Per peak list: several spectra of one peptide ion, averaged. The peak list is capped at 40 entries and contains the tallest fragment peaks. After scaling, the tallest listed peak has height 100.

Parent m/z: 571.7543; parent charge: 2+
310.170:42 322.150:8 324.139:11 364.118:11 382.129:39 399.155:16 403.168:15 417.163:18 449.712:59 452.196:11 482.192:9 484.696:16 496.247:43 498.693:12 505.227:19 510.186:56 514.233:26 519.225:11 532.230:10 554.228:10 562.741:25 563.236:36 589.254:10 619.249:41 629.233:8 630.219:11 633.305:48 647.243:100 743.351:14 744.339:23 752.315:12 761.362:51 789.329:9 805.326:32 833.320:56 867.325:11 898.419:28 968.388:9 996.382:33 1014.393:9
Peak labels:
310.170,y2 +YK
496.247,y3 +W
633.305,y4 +H
761.362,y5 +Q
898.419,y6 +H
449.712,y6++
514.233,y7++ +E
382.129,b3 +DEH
510.186,b4 +Q
647.243,b5 +H
833.320,b6 +W
417.163,b6++
996.382,b7 +Y
498.693,b7++
744.339,y5-NH3
505.227,y7-H2O++
364.118,b3-H2O
629.233,b5-H2O
630.219,b5-NH3
482.192,a4
619.249,a5
805.326,a6
968.388,a7
562.741,prec-H2O++
563.236,prec-NH3++
324.139,int(HW)
452.196,int(QHW)
589.254,int(HQHW)
First choice: DEHQHWYK
Match confidence: almost certain, 99%
Modified residues: none
Molecular formula: C52H67N15O15
Theoretical neutral mass: 1141.4941 Da
Backbone bonds with an ion: 7 of 7

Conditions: Sample origin: Zea mays. Which fragmentation method? CID.